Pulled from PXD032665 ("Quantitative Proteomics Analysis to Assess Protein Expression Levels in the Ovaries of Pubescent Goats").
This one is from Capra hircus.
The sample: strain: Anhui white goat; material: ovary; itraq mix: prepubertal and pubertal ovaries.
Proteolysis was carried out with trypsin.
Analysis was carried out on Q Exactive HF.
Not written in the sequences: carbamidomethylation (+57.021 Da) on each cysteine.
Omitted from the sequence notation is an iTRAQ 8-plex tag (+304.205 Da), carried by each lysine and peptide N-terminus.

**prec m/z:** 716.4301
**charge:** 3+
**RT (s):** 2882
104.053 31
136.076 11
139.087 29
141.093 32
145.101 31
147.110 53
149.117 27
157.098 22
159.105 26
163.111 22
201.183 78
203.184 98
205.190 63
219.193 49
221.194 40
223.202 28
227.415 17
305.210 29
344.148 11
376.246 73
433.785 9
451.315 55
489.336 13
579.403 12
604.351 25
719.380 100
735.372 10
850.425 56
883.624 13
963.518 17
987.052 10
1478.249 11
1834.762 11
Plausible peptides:
* ALDDMISTLKK | 99%
Molecular formula: C74[13C]21H167N22[15N]3O27S; Calculated mass: 2146.2800 Da; Explained intensity: 37%; Bond coverage: 8 of 10; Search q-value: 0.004
Fragment assignments: 104.053 [imm M] | 305.210 [cleaved tag] | 376.246 [b1] | 451.315 [y1] | 489.336 [b2] | 604.351 [b3] | 719.380 [b4] | 850.425 [b5] | 883.624 [y2] | 963.518 [b6]